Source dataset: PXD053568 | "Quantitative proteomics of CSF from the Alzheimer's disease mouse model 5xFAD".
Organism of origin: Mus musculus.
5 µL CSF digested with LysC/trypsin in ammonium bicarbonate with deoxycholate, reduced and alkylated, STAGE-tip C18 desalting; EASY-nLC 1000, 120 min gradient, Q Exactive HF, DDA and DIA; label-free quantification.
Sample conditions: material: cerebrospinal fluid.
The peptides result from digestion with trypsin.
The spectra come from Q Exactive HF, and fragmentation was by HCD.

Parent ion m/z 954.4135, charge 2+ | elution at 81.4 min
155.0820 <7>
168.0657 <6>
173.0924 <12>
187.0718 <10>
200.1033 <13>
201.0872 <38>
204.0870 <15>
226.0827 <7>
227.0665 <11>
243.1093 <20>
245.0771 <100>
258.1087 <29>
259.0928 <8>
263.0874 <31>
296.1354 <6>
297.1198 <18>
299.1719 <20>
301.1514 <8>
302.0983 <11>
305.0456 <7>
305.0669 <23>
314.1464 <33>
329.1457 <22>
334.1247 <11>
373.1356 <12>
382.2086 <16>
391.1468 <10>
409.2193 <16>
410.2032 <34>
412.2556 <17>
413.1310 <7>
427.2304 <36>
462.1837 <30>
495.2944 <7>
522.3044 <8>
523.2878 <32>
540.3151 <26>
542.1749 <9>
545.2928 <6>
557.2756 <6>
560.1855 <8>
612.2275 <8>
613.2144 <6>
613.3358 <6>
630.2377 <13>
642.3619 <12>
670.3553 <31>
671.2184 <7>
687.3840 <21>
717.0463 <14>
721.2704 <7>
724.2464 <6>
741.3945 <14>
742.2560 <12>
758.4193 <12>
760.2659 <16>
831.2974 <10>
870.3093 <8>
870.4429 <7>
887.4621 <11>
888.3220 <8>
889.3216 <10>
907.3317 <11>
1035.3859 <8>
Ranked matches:
#1 QNALLFAEEEDGEAGAED [99%]
Modifications: none
Explained intensity: 72%
Backbone bonds with an ion: 11 of 17
Protein's organism: Mus musculus
Neutral mass: 1906.812 Da
What each peak is:
155.0820 <7> = n/a
168.0657 <6> = n/a
173.0924 <12> = AE-CO internal
187.0718 <10> = GE internal
200.1033 <13> = AGA internal
201.0872 <38> = AE internal
204.0870 <15> = n/a
226.0827 <7> = b2-NH3
227.0665 <11> = n/a
243.1093 <20> = b2
245.0771 <100> = y2-H2O
258.1087 <29> = GEA internal
259.0928 <8> = EE internal
263.0874 <31> = y2
296.1354 <6> = b3-H2O
297.1198 <18> = b3-NH3
299.1719 <20> = NAL internal
301.1514 <8> = n/a
302.0983 <11> = EDG internal
305.0456 <7> = n/a
305.0669 <23> = n/a
314.1464 <33> = b3
329.1457 <22> = EAGA internal
334.1247 <11> = y3
373.1356 <12> = y4-H2O
382.2086 <16> = n/a
391.1468 <10> = y4
409.2193 <16> = b4-H2O
410.2032 <34> = b4-NH3
412.2556 <17> = NALL internal
413.1310 <7> = n/a
427.2304 <36> = b4
462.1837 <30> = y5
495.2944 <7> = n/a
522.3044 <8> = b5-H2O
523.2878 <32> = b5-NH3
540.3151 <26> = b5
542.1749 <9> = n/a
545.2928 <6> = n/a
557.2756 <6> = n/a
560.1855 <8> = n/a
612.2275 <8> = n/a
613.2144 <6> = n/a
613.3358 <6> = n/a
630.2377 <13> = y7-H2O
642.3619 <12> = n/a
670.3553 <31> = b6-NH3
671.2184 <7> = n/a
687.3840 <21> = b6
717.0463 <14> = n/a
721.2704 <7> = n/a
724.2464 <6> = n/a
741.3945 <14> = b7-NH3
742.2560 <12> = n/a
758.4193 <12> = b7
760.2659 <16> = n/a
831.2974 <10> = n/a
870.3093 <8> = n/a
870.4429 <7> = b8-NH3
887.4621 <11> = b8
888.3220 <8> = n/a
889.3216 <10> = n/a
907.3317 <11> = n/a
1035.3859 <8> = n/a